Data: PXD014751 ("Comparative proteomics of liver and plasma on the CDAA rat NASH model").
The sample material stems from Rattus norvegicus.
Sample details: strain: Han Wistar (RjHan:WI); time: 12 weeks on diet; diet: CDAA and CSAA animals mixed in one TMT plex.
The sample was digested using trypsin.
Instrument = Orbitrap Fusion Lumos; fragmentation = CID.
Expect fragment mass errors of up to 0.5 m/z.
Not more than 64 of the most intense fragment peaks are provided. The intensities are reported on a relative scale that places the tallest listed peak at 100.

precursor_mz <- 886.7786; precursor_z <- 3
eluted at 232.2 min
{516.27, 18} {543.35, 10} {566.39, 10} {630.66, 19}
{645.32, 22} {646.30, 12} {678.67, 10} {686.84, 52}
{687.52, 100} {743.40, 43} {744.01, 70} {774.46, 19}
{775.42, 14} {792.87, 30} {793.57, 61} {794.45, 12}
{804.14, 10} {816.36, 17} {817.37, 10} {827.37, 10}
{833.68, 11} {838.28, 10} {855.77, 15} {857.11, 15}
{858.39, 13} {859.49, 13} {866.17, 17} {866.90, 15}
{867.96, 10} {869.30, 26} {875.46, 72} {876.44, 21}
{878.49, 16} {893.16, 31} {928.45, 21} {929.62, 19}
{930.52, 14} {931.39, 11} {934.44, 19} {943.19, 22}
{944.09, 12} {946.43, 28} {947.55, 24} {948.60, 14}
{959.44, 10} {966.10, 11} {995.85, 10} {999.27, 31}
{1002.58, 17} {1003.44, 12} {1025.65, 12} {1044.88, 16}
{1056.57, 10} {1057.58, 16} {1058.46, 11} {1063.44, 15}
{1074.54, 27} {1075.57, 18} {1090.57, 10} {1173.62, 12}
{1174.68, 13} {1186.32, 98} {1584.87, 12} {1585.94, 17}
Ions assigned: 516.27 = y4, 645.32 = y5, 774.46 = y6, 875.46 = y7, 946.43 = y8, 1074.54 = y9, 1173.62 = y10, 816.36 = b6, 1002.58 = b7, 686.84 = b10^2, 743.40 = b11^2, 1584.87 = b12, 792.87 = b12^2, 857.11 = b13^2, 943.19 = b15^2, 858.39 = y7-NH3, 928.45 = y8-H2O, 646.30 = y5 isotope, 817.37 = b6 isotope, 876.44 = y7 isotope, 1003.44 = b7 isotope, 1075.57 = y9 isotope
First choice: [TMT6plex]-SGEANQWEQLLVQATEENLNR
Chance of being right: 90%
Other possibilities: none close
Mods: a TMT 6/10/11-plex tag on the N-terminus | Calculated mass: 2657.3248 Da | Mass error: -4.1 ppm | Share of listed intensity explained: 37% | Cleavages seen: 10 of 20 | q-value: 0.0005 | Protein: Inter alpha-trypsin inhibitor, heavy chain 4 (Itih4, F7EYF5) | Position in protein: 316-336 | Observed mass: 2657.314 Da | Peptide ends: one end was not made by the enzyme